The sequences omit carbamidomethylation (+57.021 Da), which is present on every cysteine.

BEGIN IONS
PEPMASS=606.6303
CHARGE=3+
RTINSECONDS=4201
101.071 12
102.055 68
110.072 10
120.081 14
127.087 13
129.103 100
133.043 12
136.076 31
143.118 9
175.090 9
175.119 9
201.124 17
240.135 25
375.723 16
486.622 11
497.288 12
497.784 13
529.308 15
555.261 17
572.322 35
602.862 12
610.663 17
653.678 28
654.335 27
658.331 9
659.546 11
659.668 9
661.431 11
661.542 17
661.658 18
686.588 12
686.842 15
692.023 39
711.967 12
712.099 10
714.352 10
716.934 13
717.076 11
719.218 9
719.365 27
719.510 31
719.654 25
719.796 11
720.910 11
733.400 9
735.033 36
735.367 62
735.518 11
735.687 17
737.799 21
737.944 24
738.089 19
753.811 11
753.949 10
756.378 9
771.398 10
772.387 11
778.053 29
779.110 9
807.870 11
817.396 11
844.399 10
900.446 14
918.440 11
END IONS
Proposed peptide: IDARN(+0.98)SLETYVYNMK [fair]
Ions assigned:
* 129.103 = y1-18
* 102.055 = imm. E
* 136.076 = imm. Y
* 654.335 = y5
* 201.124 = a2
* 555.261 = y4
* 900.446 = b8
* 817.396 = y6
* 918.440 = y7
* 771.398 = b7
* 844.399 = y14-17^2

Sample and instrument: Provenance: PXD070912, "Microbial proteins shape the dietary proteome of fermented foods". The sample: material: tempeh; extract: SDS lysate, S-Trap tryptic peptides. Proteins were subjected to digestion with trypsin. The peptide ions were fragmented by HCD; the mass spectrometer was Orbitrap Exploris 480.